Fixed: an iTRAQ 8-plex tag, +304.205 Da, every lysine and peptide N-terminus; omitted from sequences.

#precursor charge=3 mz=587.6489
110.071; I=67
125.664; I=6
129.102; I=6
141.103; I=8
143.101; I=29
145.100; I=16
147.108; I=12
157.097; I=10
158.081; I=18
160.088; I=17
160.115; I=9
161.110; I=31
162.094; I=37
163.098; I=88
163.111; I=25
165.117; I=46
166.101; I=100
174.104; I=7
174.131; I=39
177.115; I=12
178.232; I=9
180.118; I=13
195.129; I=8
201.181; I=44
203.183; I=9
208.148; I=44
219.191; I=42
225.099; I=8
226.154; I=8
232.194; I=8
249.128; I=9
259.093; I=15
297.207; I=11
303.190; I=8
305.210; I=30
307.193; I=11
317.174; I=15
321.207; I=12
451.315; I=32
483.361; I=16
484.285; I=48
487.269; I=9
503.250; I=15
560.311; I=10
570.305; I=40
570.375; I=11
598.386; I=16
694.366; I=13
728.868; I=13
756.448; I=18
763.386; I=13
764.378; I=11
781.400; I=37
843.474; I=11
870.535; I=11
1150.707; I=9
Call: SQSSSHSSAFK (0.99)
PTMs: only the fixed ones; Chemical formula: C61[13C]14H121N21[15N]2O25; Calculated monoisotopic mass: 1759.9314 Da; Precursor mass error: -3.7 ppm; Cleavages seen: 6 of 10; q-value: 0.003
Assigned peaks:
m/z 110.071: imm. H
m/z 305.210: whole tag
m/z 451.315: y1
m/z 503.250: b7^2
m/z 598.386: y2
m/z 694.366: b4
m/z 756.448: y4
m/z 763.386: b5-H2O
m/z 764.378: b5-NH3
m/z 781.400: b5
m/z 843.474: y5

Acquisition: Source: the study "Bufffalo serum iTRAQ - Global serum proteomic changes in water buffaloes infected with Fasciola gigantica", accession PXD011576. Species of origin: Bos taurus. Conditions of this sample: material: serum; extract: abundant protein depletion (ProteoMiner), tryptic peptides. The enzyme used for digestion was trypsin. Fragmentation: HCD; instrument: LTQ Orbitrap.